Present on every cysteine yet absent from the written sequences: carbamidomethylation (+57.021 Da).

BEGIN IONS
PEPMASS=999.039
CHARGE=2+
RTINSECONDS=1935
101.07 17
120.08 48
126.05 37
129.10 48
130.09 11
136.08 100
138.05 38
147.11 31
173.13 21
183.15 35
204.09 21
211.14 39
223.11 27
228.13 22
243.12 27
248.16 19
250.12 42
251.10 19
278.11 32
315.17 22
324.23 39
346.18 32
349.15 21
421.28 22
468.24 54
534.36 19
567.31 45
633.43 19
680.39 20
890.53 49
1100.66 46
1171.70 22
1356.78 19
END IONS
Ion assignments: 136.08: immonium Y, 468.24: y_4, 890.53: y_8, 129.10: y_1-H2O, 1100.66: y_10, 567.31: y_5, 250.12: internal-NY-CO, 324.23: internal-LPL, 211.14: internal-PL, 183.15: internal-PL-CO, 278.11: internal-NY, 346.18: b_3-H2O, 147.11: y_1, 223.11: a_2, 1171.70: y_11, 315.17: internal-SIN, 421.28: internal-PLPL, 228.13: internal-IN, 349.15: internal-YGQ, 680.39: y_6, 251.10: b_2, 633.43: internal-PLPLLV, 534.36: internal-PLPLL, 1356.78: y_13, 248.16: y_2, 101.07: immonium Q, 130.09: y_1-NH3
Interpretation: YSINYGQAPLPLLVGYTK
Estimated confidence: 99%
Modified residues: none | Share of listed intensity explained: 82% | Protein match: Vitamin D-binding protein (GC, F6T0P6) | Taxon: Equus caballus | Measured neutral mass: 1996.063 Da | Cleavage: one end was not made by the enzyme

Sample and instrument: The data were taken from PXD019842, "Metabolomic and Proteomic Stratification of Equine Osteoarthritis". The sample under study is from Equus caballus. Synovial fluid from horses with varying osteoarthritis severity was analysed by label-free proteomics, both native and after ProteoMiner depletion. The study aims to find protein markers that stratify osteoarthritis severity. Experimental condition: material: synovial fluid; extract: ProteoMiner depleted. Digestion was done with trypsin. Instrument = Q Exactive.